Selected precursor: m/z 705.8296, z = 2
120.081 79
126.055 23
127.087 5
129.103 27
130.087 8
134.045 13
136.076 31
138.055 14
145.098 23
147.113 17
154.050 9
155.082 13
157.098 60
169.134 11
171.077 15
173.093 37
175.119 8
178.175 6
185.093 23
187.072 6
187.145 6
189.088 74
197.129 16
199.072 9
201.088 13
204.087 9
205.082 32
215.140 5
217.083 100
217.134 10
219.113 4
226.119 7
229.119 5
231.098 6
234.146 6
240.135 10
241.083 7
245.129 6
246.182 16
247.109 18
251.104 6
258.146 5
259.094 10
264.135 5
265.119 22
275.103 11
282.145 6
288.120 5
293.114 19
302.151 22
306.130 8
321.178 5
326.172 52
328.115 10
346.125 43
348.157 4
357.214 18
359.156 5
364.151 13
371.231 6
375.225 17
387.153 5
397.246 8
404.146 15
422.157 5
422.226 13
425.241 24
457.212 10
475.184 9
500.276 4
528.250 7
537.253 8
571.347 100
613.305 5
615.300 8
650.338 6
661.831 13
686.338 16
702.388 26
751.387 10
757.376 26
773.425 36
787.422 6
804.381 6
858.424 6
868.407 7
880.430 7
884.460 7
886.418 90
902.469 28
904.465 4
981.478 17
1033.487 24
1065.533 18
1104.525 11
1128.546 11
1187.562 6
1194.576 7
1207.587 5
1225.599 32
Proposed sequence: SEEYEAMPVEVK
Posterior probability: 99%
PTMs: none
Molecular formula: C61H95N13O23S
Theoretical neutral mass: 1409.6384 Da
Matched intensity: 41%
Bond coverage: 9 of 11
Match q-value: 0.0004
Observed mass: 1409.645 Da
Termini: one end was not made by the enzyme
Stretches of unproven order: S1-E2, P8-V9
Ions assigned: 147.113 (y1); 246.182 (y2); 375.225 (y3); 571.347 (y5); 702.388 (y6); 773.425 (y7); 902.469 (y8); 1065.533 (y9); 1194.576 (y10); 217.083 (b2); 346.125 (b3); 129.103 (y1-18); 130.087 (y1-17); 357.214 (y3-18); 884.460 (y8-18); 199.072 (b2-18); 328.115 (b3-18); 189.088 (a2); 326.172 (int(PVE)); 364.151 (int(YEA)); 404.146 (int(EEY-18)); 422.157 (int(EEY)); 425.241 (int(PVEV)); 457.212 (int(MPVE)); 136.076 (Imm-Y)

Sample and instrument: The sample: organism: Mus musculus; material: brain; treatment: sialidase. Digestion: trypsin. Fragmentation was carried out by HCD, with Orbitrap Fusion Lumos as the instrument.